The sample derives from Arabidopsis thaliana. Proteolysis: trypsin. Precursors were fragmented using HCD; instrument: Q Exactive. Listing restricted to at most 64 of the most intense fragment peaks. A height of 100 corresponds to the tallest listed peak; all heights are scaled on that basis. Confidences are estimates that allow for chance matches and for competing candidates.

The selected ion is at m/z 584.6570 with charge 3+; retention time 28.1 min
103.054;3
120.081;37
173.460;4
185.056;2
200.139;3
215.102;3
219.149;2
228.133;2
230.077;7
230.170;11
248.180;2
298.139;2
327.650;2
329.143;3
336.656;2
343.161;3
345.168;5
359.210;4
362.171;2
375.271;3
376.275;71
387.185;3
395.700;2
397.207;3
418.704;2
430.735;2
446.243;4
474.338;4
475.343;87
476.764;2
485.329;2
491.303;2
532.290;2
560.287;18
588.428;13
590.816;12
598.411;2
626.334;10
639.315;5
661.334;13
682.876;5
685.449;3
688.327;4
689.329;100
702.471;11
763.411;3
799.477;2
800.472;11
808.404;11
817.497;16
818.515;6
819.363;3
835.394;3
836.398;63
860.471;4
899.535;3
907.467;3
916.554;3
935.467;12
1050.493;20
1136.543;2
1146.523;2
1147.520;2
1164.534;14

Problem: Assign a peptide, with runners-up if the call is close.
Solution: (tmt)-ESNEFVDNLVK(tmt)
Confidence: 0.99
Could also be: none close

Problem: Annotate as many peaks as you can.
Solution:
376.275: y1
475.343: y2
588.428: y3
702.471: y4
817.497: y5
359.210: b1
446.243: b2
560.287: b3
689.329: b4
836.398: b5
935.467: b6
1050.493: b7
1164.534: b8
685.449: y4-NH3
800.472: y5-NH3
899.535: y6-NH3
819.363: b5-NH3
1146.523: b8-H2O
532.290: a3
661.334: a4
808.404: a5
907.467: a6
1136.543: a8
200.139: internal NL-CO
215.102: internal VD
228.133: internal NL
230.077: internal DN
329.143: internal VDN
343.161: internal DNL
362.171: internal FVD
120.081: F immonium
230.170: tag ion
1147.520: b8-H2O M+1

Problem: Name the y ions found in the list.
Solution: y1, y2, y3, y4 and y5.

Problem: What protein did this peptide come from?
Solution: Glutamate--tRNA ligase, cytoplasmic (At5g26710, O82462), residues 260 to 270; the same sequence is also encoded elsewhere (other genes: 3).

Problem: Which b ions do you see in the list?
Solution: b1, b2, b3, b4, b5, b6, b7 and b8.

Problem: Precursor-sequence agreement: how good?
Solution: Calc. m/z 584.6575, error -0.9 ppm.